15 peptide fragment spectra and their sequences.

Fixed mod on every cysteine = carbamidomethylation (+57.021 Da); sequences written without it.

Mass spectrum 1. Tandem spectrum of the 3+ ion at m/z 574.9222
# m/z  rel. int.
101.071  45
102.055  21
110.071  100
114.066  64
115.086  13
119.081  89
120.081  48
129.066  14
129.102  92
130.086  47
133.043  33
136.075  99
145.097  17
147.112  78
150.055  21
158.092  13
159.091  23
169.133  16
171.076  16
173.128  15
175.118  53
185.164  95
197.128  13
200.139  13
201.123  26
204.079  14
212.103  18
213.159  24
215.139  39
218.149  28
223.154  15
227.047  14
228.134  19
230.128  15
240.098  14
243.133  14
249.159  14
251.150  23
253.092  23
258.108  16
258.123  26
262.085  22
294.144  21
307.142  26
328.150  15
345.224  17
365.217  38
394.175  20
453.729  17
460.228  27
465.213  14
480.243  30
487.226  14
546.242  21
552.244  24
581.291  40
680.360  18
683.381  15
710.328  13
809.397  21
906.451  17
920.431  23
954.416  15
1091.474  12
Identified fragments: 147.112 -> y1 +K, 307.142 -> y2 +C, 394.175 -> y3 +S, 465.213 -> y4 +A, 552.244 -> y5 +S, 954.416 -> y9, 1091.474 -> y10 +H, 546.242 -> y10++, 262.085 -> b2 +TC, 129.102 -> y1-H2O, 130.086 -> y1-NH3, 110.071 -> Imm-H, 133.043 -> Imm-C(cam), 159.091 -> Imm-W
Interpretation: TCAWIHDSSLSASCK, probability 99%
Elemental formula: C71H111N21O25S2
Monoisotopic mass: 1721.7501 Da
Bond coverage: 8 of 14
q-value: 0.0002

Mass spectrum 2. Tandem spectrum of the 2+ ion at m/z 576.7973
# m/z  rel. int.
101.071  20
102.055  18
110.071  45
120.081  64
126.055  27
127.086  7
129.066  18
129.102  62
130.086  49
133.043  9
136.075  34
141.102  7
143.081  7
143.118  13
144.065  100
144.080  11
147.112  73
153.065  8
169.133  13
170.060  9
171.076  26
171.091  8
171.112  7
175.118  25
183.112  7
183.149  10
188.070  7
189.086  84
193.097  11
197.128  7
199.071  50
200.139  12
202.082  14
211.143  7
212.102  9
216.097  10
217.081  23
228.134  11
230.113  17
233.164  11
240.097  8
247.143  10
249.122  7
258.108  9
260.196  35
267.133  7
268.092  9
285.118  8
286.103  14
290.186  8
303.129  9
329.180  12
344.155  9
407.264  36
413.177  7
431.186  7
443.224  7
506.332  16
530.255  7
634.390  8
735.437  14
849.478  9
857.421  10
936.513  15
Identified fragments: 147.112 -> y1 +K, 260.196 -> y2 +L, 407.264 -> y3 +F, 506.332 -> y4 +V, 634.390 -> y5 +Q, 735.437 -> y6 +T, 849.478 -> y7 +N, 936.513 -> y8 +S, 217.081 -> b2 +DT, 129.102 -> y1-H2O, 130.086 -> y1-NH3, 199.071 -> b2-H2O, 286.103 -> b3-H2O, 189.086 -> a2, 285.118 -> TSN-H2O internal, 303.129 -> TSN internal, 329.180 -> TQV internal, 344.155 -> NTQ internal, 431.186 -> SNTQ internal, 443.224 -> NTQV internal, 101.071 -> Imm-Q, 120.081 -> Imm-F
Interpretation: DTSNTQVFLK, probability 99%
Elemental formula: C50H81N13O18
Monoisotopic mass: 1151.5823 Da
Bond coverage: 8 of 9
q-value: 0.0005

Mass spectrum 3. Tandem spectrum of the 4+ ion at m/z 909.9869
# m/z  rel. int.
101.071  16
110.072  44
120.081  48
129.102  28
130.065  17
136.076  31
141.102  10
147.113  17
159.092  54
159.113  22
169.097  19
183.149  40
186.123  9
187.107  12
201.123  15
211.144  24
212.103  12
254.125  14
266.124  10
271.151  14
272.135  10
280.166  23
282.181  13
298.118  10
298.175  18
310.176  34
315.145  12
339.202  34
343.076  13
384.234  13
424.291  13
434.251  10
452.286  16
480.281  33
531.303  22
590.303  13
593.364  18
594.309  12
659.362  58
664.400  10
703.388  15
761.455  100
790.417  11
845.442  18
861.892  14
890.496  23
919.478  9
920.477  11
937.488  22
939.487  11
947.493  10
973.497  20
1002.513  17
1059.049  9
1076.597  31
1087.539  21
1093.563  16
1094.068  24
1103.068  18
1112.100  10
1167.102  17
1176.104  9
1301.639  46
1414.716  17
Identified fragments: 147.113 -> y1 +K, 310.176 -> y2 +Y, 480.281 -> y4 +GI, 593.364 -> y5 +L, 664.400 -> y6 +A, 761.455 -> y7 +P, 890.496 -> y8 +E, 1076.597 -> y10 +SV, 271.151 -> b2 +NR, 384.234 -> b3 +I, 531.303 -> b4 +F, 659.362 -> b5 +Q, 845.442 -> b6 +W, 973.497 -> b7 +Q, 1087.539 -> b8 +N, 1301.639 -> b10 +VD, 1414.716 -> b11 +L, 1002.513 -> b17++, 1059.049 -> b18++ +L, 1176.104 -> b20++ +SF, 129.102 -> y1-H2O, 254.125 -> b2-NH3, 1093.563 -> b19-H2O++, 1167.102 -> b20-H2O++, 141.102 -> PA-CO internal, 159.113 -> SV-CO internal, 169.097 -> PA internal, 183.149 -> LP-CO internal, 187.107 -> SV internal, 201.123 -> LS internal, 211.144 -> LP internal, 212.103 -> PGG internal, 266.124 -> HQ internal, 280.166 -> PLS-H2O internal, 282.181 -> PAL internal, 298.175 -> PLS internal, 315.145 -> QW internal, 339.202 -> PALG internal, 452.286 -> PALGI internal, 590.303 -> PGGLHQ internal, 101.071 -> Imm-Q, 110.072 -> Imm-H, 120.081 -> Imm-F, 136.076 -> Imm-Y, 159.092 -> Imm-W, 1094.068 -> b19-H2O++ isotope
Interpretation: NRIFQWQNVDLPGGLHQLSFPLSVEPALGIYK, probability 99%
Elemental formula: C170H258N44O45
Monoisotopic mass: 3635.9253 Da
Bond coverage: 20 of 31
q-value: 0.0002

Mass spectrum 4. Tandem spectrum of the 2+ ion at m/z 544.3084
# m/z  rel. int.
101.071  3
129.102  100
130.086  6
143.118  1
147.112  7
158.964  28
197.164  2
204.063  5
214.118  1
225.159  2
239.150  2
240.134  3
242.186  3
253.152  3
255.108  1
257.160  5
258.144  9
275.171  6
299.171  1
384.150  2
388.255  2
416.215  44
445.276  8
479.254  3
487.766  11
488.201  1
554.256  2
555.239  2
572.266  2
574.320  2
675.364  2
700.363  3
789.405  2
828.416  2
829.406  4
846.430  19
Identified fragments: 147.112 -> y1 +K, 275.171 -> y2 +Q, 388.255 -> y3 +L, 445.276 -> y4 +G, 574.320 -> y5 +E, 675.364 -> y6 +T, 789.405 -> y7 +N, 846.430 -> y8 +G, 487.766 -> y9++ +K, 242.186 -> b2 +LK, 700.363 -> b7, 129.102 -> y1-H2O, 130.086 -> y1-NH3, 257.160 -> y2-H2O, 258.144 -> y2-NH3, 828.416 -> y8-H2O, 829.406 -> y8-NH3, 479.254 -> y9-NH3++, 225.159 -> b2-NH3, 299.171 -> GLQ internal, 101.071 -> Imm-Q
Interpretation: LKGNTEGLQK, probability 99%
Elemental formula: C46H82N14O16
Monoisotopic mass: 1086.6033 Da
Bond coverage: 9 of 9
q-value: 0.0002

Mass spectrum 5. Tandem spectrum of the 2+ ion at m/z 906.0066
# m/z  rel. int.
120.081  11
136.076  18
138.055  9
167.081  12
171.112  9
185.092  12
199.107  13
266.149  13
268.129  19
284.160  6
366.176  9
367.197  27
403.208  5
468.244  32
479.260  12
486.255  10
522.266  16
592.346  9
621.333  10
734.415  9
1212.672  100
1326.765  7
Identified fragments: 522.266 -> y4, 621.333 -> y5 +V, 734.415 -> y6 +I, 1212.672 -> y11, 199.107 -> b2 +TP, 486.255 -> b5 +SVT, 268.129 -> b3-H2O, 367.197 -> b4-H2O, 468.244 -> b5-H2O, 171.112 -> a2, 167.081 -> PS-H2O internal, 185.092 -> PS internal, 266.149 -> PSV-H2O internal, 284.160 -> PSV internal, 366.176 -> PGPN internal, 479.260 -> PGPNI internal, 592.346 -> PGPNII internal, 136.076 -> Imm-Y
Interpretation: TPSVTIPGPNIIVPSYR, probability 90%
Elemental formula: C83H135N21O24
Monoisotopic mass: 1809.9989 Da
Bond coverage: 6 of 16
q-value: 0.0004

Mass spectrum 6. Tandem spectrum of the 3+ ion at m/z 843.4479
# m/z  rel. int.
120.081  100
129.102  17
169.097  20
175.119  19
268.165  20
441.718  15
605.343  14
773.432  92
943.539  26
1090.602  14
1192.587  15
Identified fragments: 175.119 -> y1 +R, 605.343 -> y5, 773.432 -> y7 +PA, 943.539 -> y9 +GI, 1090.602 -> y10 +F, 1192.587 -> b10, 169.097 -> PA internal, 268.165 -> GIP internal, 120.081 -> Imm-F
Interpretation: KELLLDMFSDVFFGIPAVLMSR, probability 90%
Elemental formula: C118H186N26O31S2
Monoisotopic mass: 2527.3219 Da
Bond coverage: 6 of 21
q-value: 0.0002

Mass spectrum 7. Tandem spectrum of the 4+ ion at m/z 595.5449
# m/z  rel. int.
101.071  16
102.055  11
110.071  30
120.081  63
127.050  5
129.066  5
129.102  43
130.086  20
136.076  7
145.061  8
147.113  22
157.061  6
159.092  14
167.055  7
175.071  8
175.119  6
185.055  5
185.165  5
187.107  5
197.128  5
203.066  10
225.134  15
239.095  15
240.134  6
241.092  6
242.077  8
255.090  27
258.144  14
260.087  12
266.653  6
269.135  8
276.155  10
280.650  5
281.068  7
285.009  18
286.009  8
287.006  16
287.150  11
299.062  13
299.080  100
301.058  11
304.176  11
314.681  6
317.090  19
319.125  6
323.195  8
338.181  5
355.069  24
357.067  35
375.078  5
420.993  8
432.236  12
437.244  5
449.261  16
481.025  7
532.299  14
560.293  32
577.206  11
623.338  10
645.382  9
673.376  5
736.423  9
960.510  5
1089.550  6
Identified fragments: 147.113 -> y1 +K, 276.155 -> y2 +E, 623.338 -> y5 +SFL, 736.423 -> y6 +L, 437.244 -> y7++ +H, 960.510 -> y8 +S, 1089.550 -> y9 +E, 304.176 -> b2 +FR, 432.236 -> b3 +Q, 560.293 -> b4 +Q, 280.650 -> b4++, 673.376 -> b5 +L, 129.102 -> y1-H2O, 130.086 -> y1-NH3, 258.144 -> y2-H2O, 287.150 -> b2-NH3, 532.299 -> a4, 645.382 -> a5, 242.077 -> GSD-H2O internal, 260.087 -> GSD internal, 338.181 -> SHL internal, 101.071 -> Imm-Q, 102.055 -> Imm-E, 110.071 -> Imm-H, 120.081 -> Imm-F
Interpretation: FRQQLGSDSGDVESHLSFLEK, probability 99%
Elemental formula: C103H159N29O36
Monoisotopic mass: 2378.1503 Da
Bond coverage: 11 of 20
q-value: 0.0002

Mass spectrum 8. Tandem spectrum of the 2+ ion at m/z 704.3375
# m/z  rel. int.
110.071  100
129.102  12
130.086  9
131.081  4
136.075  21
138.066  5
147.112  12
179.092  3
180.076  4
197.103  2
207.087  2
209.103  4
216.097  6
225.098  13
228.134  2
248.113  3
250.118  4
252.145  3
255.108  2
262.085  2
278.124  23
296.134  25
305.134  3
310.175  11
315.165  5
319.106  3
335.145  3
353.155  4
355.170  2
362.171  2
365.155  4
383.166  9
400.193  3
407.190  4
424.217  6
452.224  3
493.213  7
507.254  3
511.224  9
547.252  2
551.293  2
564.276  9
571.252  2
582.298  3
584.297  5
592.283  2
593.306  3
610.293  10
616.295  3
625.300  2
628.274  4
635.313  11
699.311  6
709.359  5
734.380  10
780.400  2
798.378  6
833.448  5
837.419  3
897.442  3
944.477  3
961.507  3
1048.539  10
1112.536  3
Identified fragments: 147.112 -> y1 +K, 310.175 -> y2 +Y, 424.217 -> y3 +N, 571.252 -> y4 +M[Oxidation], 628.274 -> y5 +G, 699.311 -> y6 +A, 798.378 -> y7 +V, 897.442 -> y8 +V, 1112.536 -> y10 +SQ, 625.300 -> y11++ +H, 296.134 -> b3 +SAH, 383.166 -> b4 +S, 511.224 -> b5 +Q, 610.293 -> b6 +V, 709.359 -> b7 +V, 780.400 -> b8 +A, 837.419 -> b9 +G, 129.102 -> y1-H2O, 130.086 -> y1-NH3, 407.190 -> y3-NH3, 507.254 -> y4-CH4SO, 564.276 -> y5-CH4SO, 635.313 -> y6-CH4SO, 734.380 -> y7-CH4SO, 833.448 -> y8-CH4SO, 961.507 -> y9-CH4SO, 1048.539 -> y10-CH4SO, 593.306 -> y11-CH4SO++, 616.295 -> y11-H2O++, 278.124 -> b3-H2O, 365.155 -> b4-H2O, 493.213 -> b5-H2O, 592.283 -> b6-H2O, 131.081 -> a2, 355.170 -> a4, 582.298 -> a6, 197.103 -> HS-CO internal, 207.087 -> HS-H2O internal, 209.103 -> AH internal, 216.097 -> SQ internal, 225.098 -> HS internal, 228.134 -> QV internal, 262.085 -> M[Oxidation]N internal, 315.165 -> SQV internal, 319.106 -> GM[Oxidation]N internal, 335.145 -> HSQ-H2O internal, 353.155 -> HSQ internal, 452.224 -> HSQV internal, 110.071 -> Imm-H, 136.075 -> Imm-Y
Interpretation: SAHSQVVAGM[Oxidation]NYK, probability 99%
Elemental formula: C59H94N18O20S
Monoisotopic mass: 1406.6612 Da
Bond coverage: 11 of 12
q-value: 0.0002

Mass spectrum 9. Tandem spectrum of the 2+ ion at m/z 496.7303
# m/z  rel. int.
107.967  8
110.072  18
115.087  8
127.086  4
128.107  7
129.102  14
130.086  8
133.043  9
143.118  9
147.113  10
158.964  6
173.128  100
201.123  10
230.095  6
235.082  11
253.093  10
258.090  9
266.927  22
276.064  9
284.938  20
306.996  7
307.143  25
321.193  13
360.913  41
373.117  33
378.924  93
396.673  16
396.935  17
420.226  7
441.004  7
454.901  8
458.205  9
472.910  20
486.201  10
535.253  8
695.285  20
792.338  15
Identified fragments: 147.113 -> y1 +K, 307.143 -> y2 +C, 420.226 -> y3 +I, 535.253 -> y4 +D, 695.285 -> y5 +C, 792.338 -> y6 +P, 396.673 -> y6++, 201.123 -> b2 +SL, 458.205 -> b4 +PC, 129.102 -> y1-H2O, 130.086 -> y1-NH3, 173.128 -> a2, 373.117 -> PCD internal, 486.201 -> LPCD internal, 133.043 -> Imm-C(cam)
Interpretation: SLPCDICK, probability 99%
Elemental formula: C40H69N11O14S2
Monoisotopic mass: 991.4467 Da
Bond coverage: 6 of 7
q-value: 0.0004

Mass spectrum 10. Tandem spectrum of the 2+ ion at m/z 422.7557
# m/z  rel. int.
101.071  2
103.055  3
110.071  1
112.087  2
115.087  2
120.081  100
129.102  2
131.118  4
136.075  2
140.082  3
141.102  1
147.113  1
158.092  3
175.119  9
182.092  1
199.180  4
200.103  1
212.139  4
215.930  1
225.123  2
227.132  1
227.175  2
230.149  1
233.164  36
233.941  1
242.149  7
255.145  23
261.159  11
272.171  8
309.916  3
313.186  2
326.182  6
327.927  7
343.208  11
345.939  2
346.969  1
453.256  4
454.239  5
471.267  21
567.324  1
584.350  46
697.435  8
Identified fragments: 175.119 -> y1 +R, 272.171 -> y2 +P, 343.208 -> y3 +A, 471.267 -> y4 +Q, 584.350 -> y5 +L, 697.435 -> y6 +L, 261.159 -> b2 +FL, 158.092 -> y1-NH3, 255.145 -> y2-NH3, 326.182 -> y3-NH3, 453.256 -> y4-H2O, 454.239 -> y4-NH3, 567.324 -> y5-NH3, 233.164 -> a2, 199.180 -> LL-CO internal, 200.103 -> QA internal, 227.175 -> LL internal, 242.149 -> LQ internal, 313.186 -> LQA internal, 101.071 -> Imm-Q, 112.087 -> Imm-R-NH3, 120.081 -> Imm-F
Interpretation: FLLQAPR, probability 99%
Elemental formula: C40H65N11O9
Monoisotopic mass: 843.4967 Da
Bond coverage: 6 of 6
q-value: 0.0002

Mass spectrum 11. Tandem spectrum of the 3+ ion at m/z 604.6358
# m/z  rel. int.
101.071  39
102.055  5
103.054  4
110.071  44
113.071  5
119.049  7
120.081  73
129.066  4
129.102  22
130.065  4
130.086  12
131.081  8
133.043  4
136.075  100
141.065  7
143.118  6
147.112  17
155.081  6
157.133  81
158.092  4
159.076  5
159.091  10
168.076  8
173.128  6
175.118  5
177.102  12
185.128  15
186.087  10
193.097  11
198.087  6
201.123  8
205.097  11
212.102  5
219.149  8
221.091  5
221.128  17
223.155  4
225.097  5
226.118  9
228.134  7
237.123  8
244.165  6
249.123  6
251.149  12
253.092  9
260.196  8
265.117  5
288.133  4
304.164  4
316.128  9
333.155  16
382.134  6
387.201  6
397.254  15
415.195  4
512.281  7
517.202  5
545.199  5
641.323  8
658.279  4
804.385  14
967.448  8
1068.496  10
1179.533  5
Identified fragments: 147.112 -> y1 +K, 260.196 -> y2 +L, 397.254 -> y3 +H, 512.281 -> y4 +D, 641.323 -> y5 +E, 804.385 -> y6 +Y, 967.448 -> y7 +Y, 1068.496 -> y8 +T, 185.128 -> b2 +AI, 129.102 -> y1-H2O, 130.086 -> y1-NH3, 1179.533 -> y9-NH3, 157.133 -> a2, 158.092 -> QG-CO internal, 177.102 -> GF-CO internal, 186.087 -> QG internal, 205.097 -> GF internal, 223.155 -> HL-CO internal, 225.097 -> DH-CO internal, 228.134 -> VQ internal, 237.123 -> TY-CO internal, 251.149 -> HL internal, 253.092 -> DH internal, 265.117 -> TY internal, 304.164 -> GFV internal, 333.155 -> QGF internal, 382.134 -> EDH internal, 545.199 -> YEDH internal, 101.071 -> Imm-Q, 102.055 -> Imm-E, 110.071 -> Imm-H, 120.081 -> Imm-F, 136.075 -> Imm-Y
Interpretation: AIQGFVQTYYEDHLK, probability 99%
Elemental formula: C84H122N20O25
Monoisotopic mass: 1810.8890 Da
Bond coverage: 9 of 14
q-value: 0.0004

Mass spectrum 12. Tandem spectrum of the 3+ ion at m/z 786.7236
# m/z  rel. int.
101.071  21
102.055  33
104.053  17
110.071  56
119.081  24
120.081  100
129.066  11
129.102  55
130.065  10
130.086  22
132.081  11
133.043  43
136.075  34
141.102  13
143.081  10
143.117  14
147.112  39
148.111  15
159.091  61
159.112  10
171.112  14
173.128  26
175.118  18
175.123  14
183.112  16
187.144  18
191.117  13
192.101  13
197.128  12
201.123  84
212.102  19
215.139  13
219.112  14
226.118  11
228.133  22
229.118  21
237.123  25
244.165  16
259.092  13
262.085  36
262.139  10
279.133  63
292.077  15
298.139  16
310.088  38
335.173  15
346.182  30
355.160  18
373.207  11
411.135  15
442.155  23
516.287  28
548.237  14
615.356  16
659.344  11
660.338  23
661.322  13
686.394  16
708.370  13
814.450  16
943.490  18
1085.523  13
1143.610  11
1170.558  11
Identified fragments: 175.118 -> y1 +R, 346.182 -> y3 +GN, 516.287 -> y5 +GI, 615.356 -> y6 +V, 686.394 -> y7 +A, 814.450 -> y8 +Q, 943.490 -> y9 +E, 1143.610 -> y11 +TV, 548.237 -> b5, 661.322 -> b6 +I, 244.165 -> a3, 101.071 -> Imm-Q, 102.055 -> Imm-E, 104.053 -> Imm-M
Interpretation: IASM[Oxidation]EIPNDDITVEQAVGIGNR, probability 90%
Elemental formula: C98H164N28O37S
Monoisotopic mass: 2357.1533 Da
Bond coverage: 10 of 21
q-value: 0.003

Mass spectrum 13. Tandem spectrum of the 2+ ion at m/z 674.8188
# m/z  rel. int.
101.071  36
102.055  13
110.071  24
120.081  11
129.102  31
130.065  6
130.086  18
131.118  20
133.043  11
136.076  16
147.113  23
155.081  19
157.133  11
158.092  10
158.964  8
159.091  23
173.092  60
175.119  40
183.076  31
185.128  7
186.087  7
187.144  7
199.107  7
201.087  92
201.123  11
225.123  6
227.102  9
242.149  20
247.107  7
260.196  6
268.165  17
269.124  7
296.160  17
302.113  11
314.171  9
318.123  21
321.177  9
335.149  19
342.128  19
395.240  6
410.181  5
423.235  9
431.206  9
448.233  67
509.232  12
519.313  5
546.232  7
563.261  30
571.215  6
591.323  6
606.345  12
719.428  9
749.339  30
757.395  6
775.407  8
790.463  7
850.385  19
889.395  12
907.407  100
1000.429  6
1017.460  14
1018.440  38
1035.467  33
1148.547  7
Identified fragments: 175.119 -> y1 +R, 335.149 -> y2 +C, 448.233 -> y3 +L, 563.261 -> y4 +D, 749.339 -> y5 +W, 850.385 -> y6 +T, 907.407 -> y7 +G, 1035.467 -> y8 +Q, 1148.547 -> y9 +I, 201.087 -> b2 +EA, 314.171 -> b3 +I, 158.092 -> y1-NH3, 318.123 -> y2-NH3, 431.206 -> y3-NH3, 546.232 -> y4-NH3, 889.395 -> y7-H2O, 1017.460 -> y8-H2O, 1018.440 -> y8-NH3, 509.232 -> y8-H2O++, 183.076 -> b2-H2O, 296.160 -> b3-H2O, 102.055 -> a1, 173.092 -> a2, 157.133 -> AI-CO internal, 185.128 -> AI internal, 186.087 -> QG internal, 242.149 -> IQ internal, 302.113 -> WD internal, 101.071 -> Imm-Q, 133.043 -> Imm-C(cam), 159.091 -> Imm-W
Interpretation: EAIQGTWDLCR, probability 99%
Elemental formula: C57H89N17O19S
Monoisotopic mass: 1347.6241 Da
Bond coverage: 9 of 10
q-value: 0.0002

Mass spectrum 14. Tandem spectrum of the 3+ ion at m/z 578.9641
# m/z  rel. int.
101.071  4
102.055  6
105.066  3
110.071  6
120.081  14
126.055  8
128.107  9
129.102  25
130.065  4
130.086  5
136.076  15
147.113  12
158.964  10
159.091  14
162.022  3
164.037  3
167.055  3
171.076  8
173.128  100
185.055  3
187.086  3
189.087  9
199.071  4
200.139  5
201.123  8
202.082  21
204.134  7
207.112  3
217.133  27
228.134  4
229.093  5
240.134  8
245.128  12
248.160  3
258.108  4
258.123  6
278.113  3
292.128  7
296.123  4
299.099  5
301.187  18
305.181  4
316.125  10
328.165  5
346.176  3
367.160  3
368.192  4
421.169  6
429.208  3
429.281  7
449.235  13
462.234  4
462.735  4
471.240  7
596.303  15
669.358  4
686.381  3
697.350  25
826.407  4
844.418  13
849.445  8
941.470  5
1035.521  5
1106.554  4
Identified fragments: 147.113 -> y1 +K, 204.134 -> y2 +G, 301.187 -> y3 +P, 429.281 -> y4 +K, 686.381 -> y6 +QE, 849.445 -> y7 +Y, 1035.521 -> y8 +W, 1106.554 -> y9 +A, 201.123 -> b2 +SI, 129.102 -> y1-H2O, 130.086 -> y1-NH3, 669.358 -> y6-NH3, 173.128 -> a2, 316.125 -> SNN internal, 421.169 -> YQE internal, 429.208 -> ISNN internal, 101.071 -> Imm-Q, 102.055 -> Imm-E, 136.076 -> Imm-Y, 159.091 -> Imm-W
Interpretation: SISNNLAWYQEKPGK, probability 99%
Elemental formula: C78H119N21O24
Monoisotopic mass: 1733.8737 Da
Bond coverage: 9 of 14
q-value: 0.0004

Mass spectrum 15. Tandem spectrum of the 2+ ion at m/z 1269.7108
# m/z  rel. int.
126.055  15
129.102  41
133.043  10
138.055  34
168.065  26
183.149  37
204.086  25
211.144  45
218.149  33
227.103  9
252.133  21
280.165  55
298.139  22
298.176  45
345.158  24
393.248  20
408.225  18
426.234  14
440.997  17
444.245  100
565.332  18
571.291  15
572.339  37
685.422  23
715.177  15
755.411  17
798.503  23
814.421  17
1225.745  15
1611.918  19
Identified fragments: 218.149 -> y2 +AK, 444.245 -> y4 +PE, 572.339 -> y5 +K, 685.422 -> y6 +L, 798.503 -> y7 +L, 1225.745 -> y11, 1611.918 -> y15, 814.421 -> b8, 129.102 -> y1-H2O, 426.234 -> y4-H2O, 252.133 -> b3-H2O, 565.332 -> b6-H2O, 280.165 -> PLS-H2O internal, 298.139 -> PEA internal, 298.176 -> PLS internal, 345.158 -> LCA internal, 571.291 -> PLSLC internal, 133.043 -> Imm-C(cam)
Interpretation: ATPLSLCALTAVDQSVLLLKPEAK, probability 90%
Elemental formula: C113H196N28O35S
Monoisotopic mass: 2537.4139 Da
Bond coverage: 8 of 23
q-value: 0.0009

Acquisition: The sample derives from Rattus norvegicus. Scent marks, urine or clitoral gland extracts diluted in 25 mM ammonium bicarbonate, in-solution trypsin digestion; nanoLC C18 (50 cm) 3-40% acetonitrile gradient, Q Exactive or Q Exactive HF, DDA top-10 HCD, label-free quantification. The proteins were cleaved with trypsin.